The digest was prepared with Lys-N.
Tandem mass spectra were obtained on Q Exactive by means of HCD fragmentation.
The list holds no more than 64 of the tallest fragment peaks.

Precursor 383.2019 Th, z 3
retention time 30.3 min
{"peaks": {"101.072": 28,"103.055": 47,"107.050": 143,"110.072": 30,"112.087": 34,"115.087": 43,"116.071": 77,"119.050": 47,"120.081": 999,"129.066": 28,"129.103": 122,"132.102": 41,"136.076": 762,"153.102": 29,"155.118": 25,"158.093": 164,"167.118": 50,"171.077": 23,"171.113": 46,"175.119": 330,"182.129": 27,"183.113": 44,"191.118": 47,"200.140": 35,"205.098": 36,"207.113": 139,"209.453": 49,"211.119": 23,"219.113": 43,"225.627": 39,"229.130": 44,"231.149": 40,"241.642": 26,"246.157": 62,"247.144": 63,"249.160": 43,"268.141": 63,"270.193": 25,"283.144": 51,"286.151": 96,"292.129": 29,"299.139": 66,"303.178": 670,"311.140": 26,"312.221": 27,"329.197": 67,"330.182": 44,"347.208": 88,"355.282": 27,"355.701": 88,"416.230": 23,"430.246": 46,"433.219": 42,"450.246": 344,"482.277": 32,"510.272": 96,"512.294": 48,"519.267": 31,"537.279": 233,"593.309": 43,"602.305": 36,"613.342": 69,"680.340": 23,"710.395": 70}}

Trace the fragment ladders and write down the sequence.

The precursor appears at m/z 383.2019 with charge 3+; its neutral mass is 1146.584 Da.

From a start of water plus a proton (19.018), the y ions read from the C-terminal end:
y1 175.119: +156.101 = R
y2 246.157: +71.038 = A
y3 303.178: +57.021 = G
y4 450.246: +147.068 = F
y5 537.279: +87.033 = S
Taking the last y ion from MH+ leaves 610.31 = a stretch of undetermined residues

The b-ion series, read from the N-terminus, with a start of 1.007 (one proton):
b2 200.140: +199.133 = tentatively A + K, order unknown
b3 347.208: +147.068 = F
b4 510.272: +163.064 = Y

Across the two ladders, b 510.272 to the complement of y 537.279: 101.05 = T

Together the steps give {199.133}FYTSFGAR, with each open stretch written as its mass.

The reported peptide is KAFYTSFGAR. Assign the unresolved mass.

- KA: calculated 199.132, observed 199.133
Total: 1146.582 Da calculated, 1146.584 Da from the precursor.

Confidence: very high, 99%
Peak assignments:
101.07  GA-CO internal
112.09  immonium R-NH3
120.08  immonium F
129.07  GA internal
136.08  immonium Y
158.09  y_1-NH3
175.12  y_1
182.13  b_2-H2O
183.11  b_2-NH3
191.12  AF-CO internal
200.14  b_2
205.10  FG internal
219.11  AF internal
225.63  y_4^2+
229.13  y_2-NH3
246.16  y_2
283.14  FY-CO internal
286.15  y_3-NH3
292.13  SFG internal
303.18  y_3
311.14  FY internal
329.20  b_3-H2O
330.18  b_3-NH3
347.21  b_3
433.22  y_4-NH3
450.25  y_4
482.28  a_4
510.27  b_4
519.27  y_5-H2O
537.28  y_5
593.31  b_5-H2O
680.34  b_6-H2O